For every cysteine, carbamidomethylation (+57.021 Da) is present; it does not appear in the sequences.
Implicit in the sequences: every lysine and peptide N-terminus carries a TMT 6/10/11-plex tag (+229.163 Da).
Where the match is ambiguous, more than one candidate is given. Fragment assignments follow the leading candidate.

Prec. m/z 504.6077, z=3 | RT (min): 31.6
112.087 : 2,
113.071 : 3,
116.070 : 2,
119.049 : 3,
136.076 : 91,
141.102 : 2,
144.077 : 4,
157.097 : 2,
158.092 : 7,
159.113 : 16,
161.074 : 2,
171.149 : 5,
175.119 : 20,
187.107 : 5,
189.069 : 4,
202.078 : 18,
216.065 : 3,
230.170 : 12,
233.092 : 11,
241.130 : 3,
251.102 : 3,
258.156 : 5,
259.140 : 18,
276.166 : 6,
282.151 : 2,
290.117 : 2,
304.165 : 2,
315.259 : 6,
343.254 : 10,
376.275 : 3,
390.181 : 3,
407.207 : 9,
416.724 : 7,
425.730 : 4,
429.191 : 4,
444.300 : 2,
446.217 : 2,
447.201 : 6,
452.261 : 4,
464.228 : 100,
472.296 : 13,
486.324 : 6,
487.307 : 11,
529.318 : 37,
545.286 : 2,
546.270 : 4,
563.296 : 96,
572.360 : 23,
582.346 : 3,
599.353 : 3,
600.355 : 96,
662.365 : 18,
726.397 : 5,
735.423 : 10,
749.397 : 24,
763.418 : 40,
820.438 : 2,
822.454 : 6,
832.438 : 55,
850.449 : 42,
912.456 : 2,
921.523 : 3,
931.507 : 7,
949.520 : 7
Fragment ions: 175.119 is y1 +R; 276.166 is y2 +T; 407.207 is y3 +M; 464.228 is y4 +G; 563.296 is y5 +V; 282.151 is y5^2; 662.365 is y6 +V; 749.397 is y7 +S; 912.456 is y8 +Y; 343.254 is b1 +I; 472.296 is b2 +E; 529.318 is b3 +G; 600.355 is b4 +A; 763.418 is b5 +Y; 850.449 is b6 +S; 949.520 is b7 +V; 158.092 is y1-NH3; 258.156 is y2-H2O; 259.140 is y2-NH3; 390.181 is y3-NH3; 446.217 is y4-H2O; 447.201 is y4-NH3; 545.286 is y5-H2O; 546.270 is y5-NH3; 582.346 is b4-H2O; 832.438 is b6-H2O; 931.507 is b7-H2O; 315.259 is a1; 444.300 is a2; 572.360 is a4; 735.423 is a5; 822.454 is a6; 921.523 is a7; 157.097 is internal-VG; 159.113 is internal-SV-CO; 161.074 is internal-GM-CO; 187.107 is internal-SV; 189.069 is internal-GM; 233.092 is internal-YS-H2O; 251.102 is internal-YS; 290.117 is internal-GMT; 112.087 is imm R-NH3; 136.076 is imm Y; 230.170 is whole tag
Leading candidate: IEGAYSVVGMTR - 99%
Calculated mass: 1510.8017 Da; Precursor mass error: -0.3 ppm; Explained intensity: 90%; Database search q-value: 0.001

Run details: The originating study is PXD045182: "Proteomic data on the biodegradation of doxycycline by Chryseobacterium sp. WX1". Species of origin: Chryseobacterium sp. P567. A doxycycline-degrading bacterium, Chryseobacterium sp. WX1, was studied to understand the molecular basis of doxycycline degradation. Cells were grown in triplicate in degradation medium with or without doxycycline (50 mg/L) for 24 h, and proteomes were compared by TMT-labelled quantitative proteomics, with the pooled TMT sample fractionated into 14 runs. Enzymatic digestion was performed using trypsin. MS instrument: Orbitrap Exploris 480 | fragmentation: HCD.